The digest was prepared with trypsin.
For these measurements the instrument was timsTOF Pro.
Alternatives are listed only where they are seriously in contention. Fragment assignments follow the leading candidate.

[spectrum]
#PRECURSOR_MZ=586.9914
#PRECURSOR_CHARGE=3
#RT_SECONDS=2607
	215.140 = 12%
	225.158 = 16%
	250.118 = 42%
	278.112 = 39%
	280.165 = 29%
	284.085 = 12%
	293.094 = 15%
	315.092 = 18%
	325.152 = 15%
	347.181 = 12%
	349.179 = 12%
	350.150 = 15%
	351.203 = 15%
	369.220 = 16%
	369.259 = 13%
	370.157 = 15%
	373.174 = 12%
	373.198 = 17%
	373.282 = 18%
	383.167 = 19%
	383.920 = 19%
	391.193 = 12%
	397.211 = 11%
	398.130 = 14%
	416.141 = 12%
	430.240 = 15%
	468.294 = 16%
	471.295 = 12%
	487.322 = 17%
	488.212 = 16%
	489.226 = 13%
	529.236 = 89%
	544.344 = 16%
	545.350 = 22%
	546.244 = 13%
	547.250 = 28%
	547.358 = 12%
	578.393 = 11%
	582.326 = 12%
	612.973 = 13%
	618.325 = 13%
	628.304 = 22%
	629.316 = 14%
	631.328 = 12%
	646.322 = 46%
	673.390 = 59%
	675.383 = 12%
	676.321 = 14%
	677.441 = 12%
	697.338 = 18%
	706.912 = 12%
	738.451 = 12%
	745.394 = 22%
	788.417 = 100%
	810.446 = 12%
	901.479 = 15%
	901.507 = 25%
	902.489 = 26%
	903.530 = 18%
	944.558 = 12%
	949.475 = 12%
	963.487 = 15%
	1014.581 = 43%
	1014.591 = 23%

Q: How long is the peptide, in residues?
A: 16 residues.

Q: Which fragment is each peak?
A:
mz,ion
373.282,y3 +LIK
487.322,y4 +N
544.344,y5 +G
673.390,y6 +E
788.417,y7 +D
901.507,y8 +L
1014.581,y9 +L
278.112,b2 +NY
547.250,b5 +APT
646.322,b6 +V
745.394,b7 +V
529.236,b5-18
628.304,b6-18
250.118,a2
618.325,a6
416.141,int(DEGN)

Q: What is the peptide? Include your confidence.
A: NYAPTVVLLDEGNLIK
Conf.: firm, 99%
Alternative assignments: none